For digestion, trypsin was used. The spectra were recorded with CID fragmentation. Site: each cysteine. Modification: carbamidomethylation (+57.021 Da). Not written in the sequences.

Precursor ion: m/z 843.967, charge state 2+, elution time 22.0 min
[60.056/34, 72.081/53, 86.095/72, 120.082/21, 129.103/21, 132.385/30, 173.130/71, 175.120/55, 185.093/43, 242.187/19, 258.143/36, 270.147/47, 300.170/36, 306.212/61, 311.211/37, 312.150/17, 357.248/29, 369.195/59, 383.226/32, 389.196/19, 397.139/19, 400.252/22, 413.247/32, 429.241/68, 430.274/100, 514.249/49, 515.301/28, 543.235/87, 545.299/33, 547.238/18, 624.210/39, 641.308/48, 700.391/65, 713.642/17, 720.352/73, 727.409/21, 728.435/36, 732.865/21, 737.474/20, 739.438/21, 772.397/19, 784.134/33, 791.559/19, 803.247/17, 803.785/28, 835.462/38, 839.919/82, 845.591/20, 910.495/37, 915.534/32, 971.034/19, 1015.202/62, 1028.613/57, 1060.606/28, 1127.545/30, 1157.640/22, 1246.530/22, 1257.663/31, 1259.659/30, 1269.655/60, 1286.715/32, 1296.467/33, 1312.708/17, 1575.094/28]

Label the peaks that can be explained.
y1 (175.120) | y4 (430.274) | y5 (545.299) | y8 (915.534) | y9 (1028.613) | y10 (1157.640) | y11 (1286.715) | y12^2 (700.391) | b7 (772.397) | b11 (1257.663) | y4-NH3 (413.247) | y11-NH3 (1269.655) | b3-H2O (270.147) | b4-H2O (383.226) | b6-H2O (641.308) | a2 (173.130) | p-NH3^2 (835.462) | imm. V (72.081) | imm. L/I (86.095)

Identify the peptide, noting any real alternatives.
LSSIEELKEIDVGVR
Assignment confidence: 99%